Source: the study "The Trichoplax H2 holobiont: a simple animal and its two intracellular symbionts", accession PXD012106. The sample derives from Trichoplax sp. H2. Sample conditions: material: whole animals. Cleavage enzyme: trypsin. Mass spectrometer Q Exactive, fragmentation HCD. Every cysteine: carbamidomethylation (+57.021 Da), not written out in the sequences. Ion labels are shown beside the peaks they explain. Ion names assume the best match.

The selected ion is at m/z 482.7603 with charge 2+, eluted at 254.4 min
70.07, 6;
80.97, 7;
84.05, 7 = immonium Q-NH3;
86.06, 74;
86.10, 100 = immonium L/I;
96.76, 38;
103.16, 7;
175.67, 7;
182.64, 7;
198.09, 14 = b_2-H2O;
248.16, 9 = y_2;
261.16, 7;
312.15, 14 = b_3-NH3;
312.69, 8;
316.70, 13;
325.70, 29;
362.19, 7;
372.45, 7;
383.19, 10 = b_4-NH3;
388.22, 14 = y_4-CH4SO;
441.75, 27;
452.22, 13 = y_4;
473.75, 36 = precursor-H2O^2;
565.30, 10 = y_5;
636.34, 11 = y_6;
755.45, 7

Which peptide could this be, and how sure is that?
* QSLALGM(ox)TK	0.99

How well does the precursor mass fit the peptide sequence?
By calculation the m/z is 482.7602, which means an error of +0.1 ppm.

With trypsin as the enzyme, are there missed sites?
There are none.